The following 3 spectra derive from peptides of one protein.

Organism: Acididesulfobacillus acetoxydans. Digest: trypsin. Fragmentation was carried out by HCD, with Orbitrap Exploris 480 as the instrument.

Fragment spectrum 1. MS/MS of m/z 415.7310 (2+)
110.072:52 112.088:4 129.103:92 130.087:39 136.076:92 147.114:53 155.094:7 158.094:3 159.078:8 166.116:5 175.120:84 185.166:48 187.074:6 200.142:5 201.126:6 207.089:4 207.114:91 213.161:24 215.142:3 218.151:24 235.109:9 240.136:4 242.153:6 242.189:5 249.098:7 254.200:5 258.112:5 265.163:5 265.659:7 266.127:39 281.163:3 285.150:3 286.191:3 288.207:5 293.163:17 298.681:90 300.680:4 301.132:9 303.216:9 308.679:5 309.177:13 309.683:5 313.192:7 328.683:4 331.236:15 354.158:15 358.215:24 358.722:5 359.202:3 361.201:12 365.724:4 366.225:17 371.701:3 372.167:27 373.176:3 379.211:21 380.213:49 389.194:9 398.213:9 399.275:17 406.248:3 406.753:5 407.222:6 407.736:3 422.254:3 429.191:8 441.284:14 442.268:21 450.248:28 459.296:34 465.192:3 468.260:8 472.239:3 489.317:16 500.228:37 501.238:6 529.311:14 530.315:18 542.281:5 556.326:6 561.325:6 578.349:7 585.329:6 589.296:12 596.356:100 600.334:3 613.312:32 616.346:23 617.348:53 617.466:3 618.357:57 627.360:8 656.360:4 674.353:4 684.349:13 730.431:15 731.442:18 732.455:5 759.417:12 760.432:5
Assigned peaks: [(110.07, "imm(H)"), (129.10, "y1-H2O"), (130.09, "y1-NH3"), (136.08, "imm(Y)"), (147.11, "y1"), (200.14, "y2-H2O"), (201.13, "y2-NH3"), (207.11, "a2"), (218.15, "y2"), (235.11, "b2"), (242.15, "int QL"), (266.13, "int HQ"), (298.68, "y5++"), (301.13, "int YH"), (331.24, "y3"), (354.16, "b3-H2O"), (371.70, "y6-NH3++"), (372.17, "b3"), (379.21, "int HQL"), (380.21, "y6++"), (407.22, "parent-NH3++"), (429.19, "int YHQ"), (441.28, "y4-H2O"), (442.27, "y4-NH3"), (450.25, "int HQLA"), (459.30, "y4"), (500.23, "b4"), (596.36, "y5"), (613.31, "b5"), (684.35, "b6"), (759.42, "y6")]
Interpretation: AYHQLAK, probability 0.99

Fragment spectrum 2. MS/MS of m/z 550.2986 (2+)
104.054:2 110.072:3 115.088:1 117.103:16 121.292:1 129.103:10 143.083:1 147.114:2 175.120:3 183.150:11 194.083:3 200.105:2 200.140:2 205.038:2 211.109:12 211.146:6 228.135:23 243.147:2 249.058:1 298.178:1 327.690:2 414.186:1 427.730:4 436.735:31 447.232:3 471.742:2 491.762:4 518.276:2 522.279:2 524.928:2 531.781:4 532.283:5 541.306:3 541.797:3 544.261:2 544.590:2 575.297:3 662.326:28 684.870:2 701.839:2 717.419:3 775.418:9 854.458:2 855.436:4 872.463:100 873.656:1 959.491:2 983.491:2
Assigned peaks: [(175.12, "y1"), (183.15, "int PL-CO"), (200.14, "a2"), (211.11, "b2-NH3"), (211.15, "int PL"), (228.14, "b2"), (298.18, "int PLS"), (427.73, "y8-H2O++"), (436.74, "y8++"), (447.23, "y4"), (491.76, "y9-H2O++"), (575.30, "y5"), (662.33, "y6"), (775.42, "y7"), (854.46, "y8-H2O"), (855.44, "y8-NH3"), (872.46, "y8"), (983.49, "y9-NH3")]
Interpretation: VQPLSQSGQR, probability 0.99

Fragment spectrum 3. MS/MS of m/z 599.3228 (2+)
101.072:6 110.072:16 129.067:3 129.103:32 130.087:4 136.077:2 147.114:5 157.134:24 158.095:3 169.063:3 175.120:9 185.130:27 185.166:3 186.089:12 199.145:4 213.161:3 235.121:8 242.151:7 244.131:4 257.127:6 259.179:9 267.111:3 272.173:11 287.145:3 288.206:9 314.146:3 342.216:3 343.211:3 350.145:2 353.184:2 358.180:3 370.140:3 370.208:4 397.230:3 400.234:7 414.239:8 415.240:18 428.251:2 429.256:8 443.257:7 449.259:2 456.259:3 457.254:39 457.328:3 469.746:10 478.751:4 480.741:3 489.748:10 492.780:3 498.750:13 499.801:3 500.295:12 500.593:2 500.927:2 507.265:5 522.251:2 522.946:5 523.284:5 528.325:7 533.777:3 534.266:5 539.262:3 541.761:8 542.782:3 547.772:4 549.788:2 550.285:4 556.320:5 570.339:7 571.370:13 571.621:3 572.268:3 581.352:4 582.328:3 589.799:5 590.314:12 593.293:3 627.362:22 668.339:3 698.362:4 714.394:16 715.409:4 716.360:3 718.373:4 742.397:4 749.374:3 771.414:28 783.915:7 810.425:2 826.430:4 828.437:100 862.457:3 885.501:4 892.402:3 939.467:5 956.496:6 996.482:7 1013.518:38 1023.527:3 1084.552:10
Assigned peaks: [(101.07, "imm(Q)"), (129.07, "int AG"), (157.13, "a2"), (158.10, "y1-NH3"), (175.12, "y1"), (185.13, "b2"), (186.09, "int GQ"), (242.15, "b3"), (257.13, "int AGQ"), (272.17, "y2"), (314.15, "int AGQG"), (342.22, "a4"), (343.21, "y3"), (353.18, "b4-NH3"), (370.21, "b4"), (400.23, "y4"), (457.25, "y5"), (469.75, "y11-H2O++"), (478.75, "y11++"), (498.75, "y12-NH3++"), (507.27, "y12++"), (533.78, "y13-H2O++"), (534.27, "y13-NH3++"), (542.78, "y13++"), (570.34, "y6"), (590.31, "parent-H2O++"), (627.36, "y7"), (714.39, "y8"), (771.41, "y9"), (810.43, "y10-H2O"), (828.44, "y10"), (939.47, "y11-NH3"), (956.50, "y11"), (1013.52, "y12"), (1023.53, "b13"), (1084.55, "y13")]
Interpretation: LAGQGGSGLGGAPR, probability 0.99

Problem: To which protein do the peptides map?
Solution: Curved DNA-binding protein (DEACI_2490, A0A8S0WZ70).

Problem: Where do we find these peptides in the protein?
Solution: AYHQLAK (24-30), LAGQGGSGLGGAPR (206-219), VQPLSQSGQR (271-280).

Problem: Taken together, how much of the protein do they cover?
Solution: The peptides cover 31 of the 327 residues, i.e. 9%.